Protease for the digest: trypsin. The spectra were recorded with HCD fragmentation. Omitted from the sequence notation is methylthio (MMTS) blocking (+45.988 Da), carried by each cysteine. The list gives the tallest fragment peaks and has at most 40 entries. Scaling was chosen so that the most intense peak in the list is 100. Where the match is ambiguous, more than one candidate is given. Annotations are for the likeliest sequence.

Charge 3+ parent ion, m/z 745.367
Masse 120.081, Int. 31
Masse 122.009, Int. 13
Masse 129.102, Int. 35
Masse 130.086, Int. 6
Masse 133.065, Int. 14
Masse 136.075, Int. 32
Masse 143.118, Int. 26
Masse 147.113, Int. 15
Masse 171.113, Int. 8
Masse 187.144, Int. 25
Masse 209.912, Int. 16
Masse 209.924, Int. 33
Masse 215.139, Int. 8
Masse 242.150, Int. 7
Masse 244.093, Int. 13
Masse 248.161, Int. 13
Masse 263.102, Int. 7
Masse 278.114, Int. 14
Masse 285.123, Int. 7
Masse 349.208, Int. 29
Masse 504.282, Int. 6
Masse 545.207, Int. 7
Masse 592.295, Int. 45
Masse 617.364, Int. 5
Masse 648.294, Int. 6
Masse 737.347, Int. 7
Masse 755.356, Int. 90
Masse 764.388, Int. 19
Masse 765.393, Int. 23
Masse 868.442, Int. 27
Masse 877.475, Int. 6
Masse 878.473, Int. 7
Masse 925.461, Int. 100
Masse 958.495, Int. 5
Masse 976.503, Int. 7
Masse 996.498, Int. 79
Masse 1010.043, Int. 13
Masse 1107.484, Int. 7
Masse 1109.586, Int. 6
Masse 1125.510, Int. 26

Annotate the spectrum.
* 120.081 = imm F
* 129.102 = y(1)-18
* 130.086 = y(1)-17
* 136.075 = imm Y
* 143.118 = int(GI-28)
* 147.113 = y(1)
* 171.113 = int(GI)
* 242.150 = int(LQ)
* 244.093 = int(NE)
* 248.161 = y(2)
* 263.102 = int(DF)
* 278.114 = int(YN)
* 349.208 = y(3)
* 504.282 = b(4)
* 592.295 = y(5)
* 617.364 = b(5)
* 737.347 = y(6)-18
* 755.356 = y(6)
* 868.442 = y(7)
* 925.461 = y(8)
* 958.495 = b(9)-18
* 976.503 = b(9)
* 996.498 = y(9)
* 1109.586 = y(10)
* 1125.510 = b(10)

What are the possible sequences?
IKDFLQGSSCIAGIYNETTK
Confidence in the match: very high

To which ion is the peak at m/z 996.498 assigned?
That's y(9) at m/z 996.498, in other words the last 9 residues (AGIYNETTK), charge 1+.

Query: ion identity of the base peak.
The ion observed at m/z 925.461 is y(8). It represents the last 8 residues (GIYNETTK), charge 1+.

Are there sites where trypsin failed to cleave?
Cleavage did not occur after K2; the total is 1.

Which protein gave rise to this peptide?
Desmoplakin (DSP, P15924, Homo sapiens), residues 2250 to 2269.